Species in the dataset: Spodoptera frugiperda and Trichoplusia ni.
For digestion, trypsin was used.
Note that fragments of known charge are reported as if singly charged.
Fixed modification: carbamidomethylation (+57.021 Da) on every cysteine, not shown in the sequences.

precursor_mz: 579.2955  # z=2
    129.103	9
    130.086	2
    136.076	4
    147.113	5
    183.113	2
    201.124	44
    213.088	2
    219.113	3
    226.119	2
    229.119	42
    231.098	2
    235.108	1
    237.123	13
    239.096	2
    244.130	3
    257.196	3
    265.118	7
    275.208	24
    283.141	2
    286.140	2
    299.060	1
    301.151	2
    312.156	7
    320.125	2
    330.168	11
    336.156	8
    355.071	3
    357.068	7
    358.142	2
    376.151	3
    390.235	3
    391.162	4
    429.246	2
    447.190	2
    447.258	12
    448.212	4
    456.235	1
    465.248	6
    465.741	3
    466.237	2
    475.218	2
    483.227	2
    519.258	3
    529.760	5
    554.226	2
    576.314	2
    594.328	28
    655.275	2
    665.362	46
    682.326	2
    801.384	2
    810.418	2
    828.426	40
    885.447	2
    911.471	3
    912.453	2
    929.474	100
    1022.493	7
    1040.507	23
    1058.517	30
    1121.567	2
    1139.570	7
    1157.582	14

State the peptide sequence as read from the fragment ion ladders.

With m/z 579.2955 and charge 2+, the precursor has a neutral mass of 1156.576 Da.

y series read C-terminus first; origin at water plus a proton (19.018):
y1 147.113: +128.095 = K
y2 275.208: +128.095 = K
y3 390.235: +115.027 = D
y4 447.258: +57.023 = G
y5 594.328: +147.070 = F
y6 665.362: +71.034 = A
y7 828.426: +163.064 = Y
y8 929.474: +101.048 = T
y9 1058.517: +129.043 = E
Spacing between the final y ion and MH+: 99.07 = V

b series from the N-terminal end, starting value H+ (1.007):
b2 229.119: +228.112 = a gap that could be D + L/I, or E + V, or M + P
b3 330.168: +101.049 = T

The peptide assignment is VETYAFGDKK, for which the calculated mass is 1156.576 Da.

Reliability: 0.99
Fragment matches:
  129.103 y1-H2O
  130.086 y1-NH3
  136.076 Imm-Y
  147.113 y1
  201.124 a2
  213.088 internal ET-H2O
  219.113 internal AF
  229.119 b2
  231.098 internal ET
  235.108 internal YA
  237.123 internal TY-CO
  244.130 internal DK
  257.196 y2-H2O
  265.118 internal TY
  275.208 y2
  301.151 internal GDK
  312.156 b3-H2O
  320.125 internal FGD
  330.168 b3
  336.156 internal TYA
  390.235 y3
  391.162 internal AFGD
  429.246 y4-H2O
  447.258 y4
  456.235 y8-H2O++
  475.218 b4-H2O
  483.227 internal TYAF
  529.760 y9++
  576.314 y5-H2O
  594.328 y5
  665.362 y6
  810.418 y7-H2O
  828.426 y7
  911.471 y8-H2O
  912.453 y8-NH3
  929.474 y8
  1040.507 y9-H2O
  1058.517 y9
  1157.582 parent